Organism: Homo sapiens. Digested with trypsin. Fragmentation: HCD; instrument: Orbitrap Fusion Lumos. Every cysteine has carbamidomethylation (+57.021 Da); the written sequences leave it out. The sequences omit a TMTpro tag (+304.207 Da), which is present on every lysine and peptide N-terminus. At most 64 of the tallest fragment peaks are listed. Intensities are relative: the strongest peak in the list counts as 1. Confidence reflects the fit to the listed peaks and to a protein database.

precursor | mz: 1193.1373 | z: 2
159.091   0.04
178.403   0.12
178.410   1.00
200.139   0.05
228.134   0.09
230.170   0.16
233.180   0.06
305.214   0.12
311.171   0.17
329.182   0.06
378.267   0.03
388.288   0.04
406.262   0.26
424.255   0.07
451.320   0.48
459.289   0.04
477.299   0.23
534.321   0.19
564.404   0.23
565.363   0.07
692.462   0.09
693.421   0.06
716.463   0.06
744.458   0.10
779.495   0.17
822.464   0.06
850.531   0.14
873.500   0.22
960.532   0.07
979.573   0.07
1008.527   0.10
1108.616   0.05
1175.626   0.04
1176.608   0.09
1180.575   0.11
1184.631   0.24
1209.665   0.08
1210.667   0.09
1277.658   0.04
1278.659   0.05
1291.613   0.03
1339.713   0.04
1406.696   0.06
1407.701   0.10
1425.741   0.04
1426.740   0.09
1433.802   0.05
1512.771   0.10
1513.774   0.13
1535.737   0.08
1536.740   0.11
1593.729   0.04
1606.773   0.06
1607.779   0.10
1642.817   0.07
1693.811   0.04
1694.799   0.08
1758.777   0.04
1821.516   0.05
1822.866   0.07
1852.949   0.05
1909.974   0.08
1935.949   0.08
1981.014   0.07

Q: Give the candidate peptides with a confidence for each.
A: TAGPLESSETEEASQLK
Estimated confidence: 0.99

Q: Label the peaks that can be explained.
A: y1 451.32, y2 564.40, y3 692.46, y4 779.50, y5 850.53, y6 979.57, y7 1108.62, y8 1209.67, y10 1425.74, y11 1512.77, b1 406.26, b2 477.30, b3 534.32, b5 744.46, b6 873.50, b7 960.53, b9 1176.61, b10 1277.66, b11 1406.70, b12 1535.74, b13 1606.77, b14 1693.81, b2-H2O 459.29, a1 378.27, a5 716.46, p-NH3++ 1184.63, internal SQL-H2O 311.17, internal SQL 329.18, whole tag 305.21, y8 isotope 1210.67, b10 isotope 1278.66, b11 isotope 1407.70, y11 isotope 1513.77, b12 isotope 1536.74, b13 isotope 1607.78